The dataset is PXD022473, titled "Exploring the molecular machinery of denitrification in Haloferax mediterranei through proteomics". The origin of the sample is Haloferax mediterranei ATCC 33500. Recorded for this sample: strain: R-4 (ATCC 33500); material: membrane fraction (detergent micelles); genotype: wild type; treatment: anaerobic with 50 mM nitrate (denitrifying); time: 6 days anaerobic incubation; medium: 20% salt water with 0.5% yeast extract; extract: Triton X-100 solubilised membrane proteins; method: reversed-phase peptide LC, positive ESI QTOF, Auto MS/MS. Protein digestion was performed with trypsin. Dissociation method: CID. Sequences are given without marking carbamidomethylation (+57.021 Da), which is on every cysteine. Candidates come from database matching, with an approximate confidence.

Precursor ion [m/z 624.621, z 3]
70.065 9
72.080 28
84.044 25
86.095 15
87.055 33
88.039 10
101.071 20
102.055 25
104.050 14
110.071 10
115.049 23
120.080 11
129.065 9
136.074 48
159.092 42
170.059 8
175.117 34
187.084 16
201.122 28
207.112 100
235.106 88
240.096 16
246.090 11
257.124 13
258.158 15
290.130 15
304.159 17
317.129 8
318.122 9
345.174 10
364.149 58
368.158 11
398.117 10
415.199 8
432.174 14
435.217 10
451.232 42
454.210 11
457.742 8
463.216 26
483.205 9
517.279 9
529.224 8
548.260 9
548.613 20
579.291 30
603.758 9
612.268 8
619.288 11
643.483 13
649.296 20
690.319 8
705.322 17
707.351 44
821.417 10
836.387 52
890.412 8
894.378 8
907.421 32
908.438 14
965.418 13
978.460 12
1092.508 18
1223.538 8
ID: AYEVWMNAAEQQFER
Chance of being right: 99%
Alternative assignments: -
Modifications: none
Chemical formula: C83H118N22O26S
Calculated monoisotopic mass: 1870.8308 Da
Share of listed intensity explained: 74%
Backbone bonds with an ion: 13 of 14
From protein: Poly(3-hydroxyalkanoate) polymerase subunit PhaE (phaE, I3R9Z3)
Taxon: Haloferax mediterranei
Precursor neutral mass: 1870.841 Da
Residues whose order the peaks leave open: A1-Y2
What each peak is: 175.117 = y1 | 304.159 = y2 | 451.232 = y3 | 579.291 = y4 | 707.351 = y5 | 836.387 = y6 | 907.421 = y7 | 454.210 = y7++ | 978.460 = y8 | 1092.508 = y9 | 1223.538 = y10 | 612.268 = y10++ | 705.322 = y11++ | 235.106 = b2 | 364.149 = b3 | 463.216 = b4 | 649.296 = b5 | 894.378 = b7 | 965.418 = b8 | 690.319 = y5-NH3 | 345.174 = y5-H2O++ | 890.412 = y7-NH3 | 603.758 = y10-NH3++ | 207.112 = a2 | 246.090 = internal MN | 257.124 = internal QQ | 317.129 = internal MNA | 415.199 = internal EVW | 72.080 = Imm-V | 84.044 = Imm-E-H2O | 87.055 = Imm-N | 101.071 = Imm-Q | 102.055 = Imm-E | 104.050 = Imm-M | 120.080 = Imm-F | 136.074 = Imm-Y | 159.092 = Imm-W